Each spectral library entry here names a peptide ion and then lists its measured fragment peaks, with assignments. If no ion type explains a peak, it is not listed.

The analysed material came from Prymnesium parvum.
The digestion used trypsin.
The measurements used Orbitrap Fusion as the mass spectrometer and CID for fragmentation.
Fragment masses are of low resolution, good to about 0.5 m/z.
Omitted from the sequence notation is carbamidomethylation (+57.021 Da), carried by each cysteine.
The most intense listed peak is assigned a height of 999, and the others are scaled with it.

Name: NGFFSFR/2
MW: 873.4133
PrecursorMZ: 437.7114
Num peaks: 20
144.1 30 a2
172.1 99 b2
175.1 25 y1
278.7 20 y4^2+
291.1 65 a3
302.1 54 b3-17
319.1 910 b3
322.2 67 y2
352.1 22 y5^2+
409.2 325 y3
428.7 367 prec-18^2+
449.2 44 b4-17
466.3 107 b4
467.2 42 b4 isotope
536.2 32 b5-17
556.3 999 y4
557.3 438 y4 isotope
703.4 141 y5
760.3 26 y6
761.4 12 y6 isotope
Confidence in the match: 0.99

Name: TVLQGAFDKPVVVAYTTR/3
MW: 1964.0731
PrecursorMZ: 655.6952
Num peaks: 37
201.2 89 b2
276.2 79 y2
314.2 84 b3
355.7 93 y6^2+
377.3 229 y3
424.3 57 b4-18
442.3 84 b4
503.3 122 y9^2+
522.3 67 y4-18
540.3 999 y4
541.3 143 y4 isotope
570.3 194 b6
578.8 155 b11^2+
589.1 257 y16^3+
611.4 840 y5
612.4 121 y5 isotope
619.4 85 b12-18^2+
628.4 296 b12^2+
677.9 213 b13^2+
698.4 54 y12^2+
710.4 430 y6
711.4 61 y6 isotope
713.4 369 b14^2+
717.4 59 b7
733.9 55 y13^2+
762.4 274 y14^2+
795.0 83 b15^2+
809.5 241 y7
810.5 55 y7 isotope
826.5 178 y15^2+
832.5 68 b8
845.4 58 b16^2+
883.1 500 y16^2+
908.5 121 y8
960.6 104 b9
1156.6 85 b11
1255.7 104 b12
Confidence in the match: 0.99